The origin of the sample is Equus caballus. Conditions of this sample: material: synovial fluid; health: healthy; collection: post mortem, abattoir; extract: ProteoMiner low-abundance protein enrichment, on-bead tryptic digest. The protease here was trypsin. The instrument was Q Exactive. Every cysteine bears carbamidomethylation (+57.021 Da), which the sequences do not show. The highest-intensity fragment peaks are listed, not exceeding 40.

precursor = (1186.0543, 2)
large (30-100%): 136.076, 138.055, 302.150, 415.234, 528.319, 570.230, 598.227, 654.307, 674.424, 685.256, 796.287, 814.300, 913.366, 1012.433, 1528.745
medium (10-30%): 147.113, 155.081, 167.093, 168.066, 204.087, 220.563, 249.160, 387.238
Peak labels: 136.076 (Imm-Y), 674.424 (y6+), 570.230 (a5+), 598.227 (b5+), 302.150 (int(PGF)), 814.300 (b7+), 415.234 (int(PGFL)), 913.366 (b8+), 685.256 (b6+), 1012.433 (b9+), 796.287 (b7-H2O+), 528.319 (int(PGFLL)), 155.081 (int(PG)), 147.113 (y1+)
Peptide call: [Gln->pyro-Glu]-QEYGHSEVVECVCHPGFLLK
Certainty: 90%
PTMs: cyclisation to pyroglutamate on the N-terminus; Molecular formula: C105H155N27O32S2; Monoisotopic mass: 2370.0773 Da; Precursor mass error: +7.1 ppm; Matched intensity: 72%; Backbone bonds with an ion: 7 of 19; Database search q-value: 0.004; Protein's organism: Equus caballus; Observed mass: 2370.094 Da; Order taken from the database: Q1-H5, E10-H14, P15-L19